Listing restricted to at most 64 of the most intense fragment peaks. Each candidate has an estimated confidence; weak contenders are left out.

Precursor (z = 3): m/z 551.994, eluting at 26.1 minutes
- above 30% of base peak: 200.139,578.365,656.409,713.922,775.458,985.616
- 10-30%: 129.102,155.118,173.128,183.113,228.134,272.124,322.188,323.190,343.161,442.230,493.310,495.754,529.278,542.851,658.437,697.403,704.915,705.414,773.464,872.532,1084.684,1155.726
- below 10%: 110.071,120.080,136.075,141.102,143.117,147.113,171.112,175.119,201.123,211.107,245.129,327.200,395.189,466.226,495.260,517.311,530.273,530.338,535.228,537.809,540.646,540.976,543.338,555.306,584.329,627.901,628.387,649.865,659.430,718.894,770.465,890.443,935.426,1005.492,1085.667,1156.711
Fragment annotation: 147.113: y1 +K; 530.338: y4 +NRI; 658.437: y5 +K; 773.464: y6 +D; 872.532: y7 +V; 985.616: y8 +L; 493.310: y8^2+; 1084.684: y9 +V; 542.851: y9^2+; 1155.726: y10 +A; 578.365: y10^2+; 627.901: y11^2+ +V; 656.409: y12^2+ +G; 713.922: y13^2+ +D; 770.465: y14^2+ +L; 228.134: b2 +NL; 343.161: b3 +D; 129.102: y1-H2O; 704.915: y13-H2O^2+; 705.414: y13-NH3^2+; 211.107: b2-NH3; 200.139: a2; 143.117: int VA-CO; 171.112: int VA; 272.124: int DGV; 327.200: int GVAV
Possible peptides:
1. NLDGVAVLVDKNRIK (prob. 99%)
Modified residues: none
Intensity explained: 63%
Cleavages seen: 12 of 14
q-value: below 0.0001
Protein: Tetraacyldisaccharide 4'-kinase (lpxK, B2UPD5)
Location: 151-165
Precursor neutral mass: 1652.960 Da

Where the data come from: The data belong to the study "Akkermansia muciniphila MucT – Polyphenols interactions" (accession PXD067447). The material is from Akkermansia muciniphila ATCC BAA-835. Sample conditions: strain: MucT (ATCC BAA-835); material: cells; medium: basal medium; treatment: vehicle control; time: 12 h. The protease used was trypsin. Instrument: Orbitrap Exploris 480; fragmentation: HCD.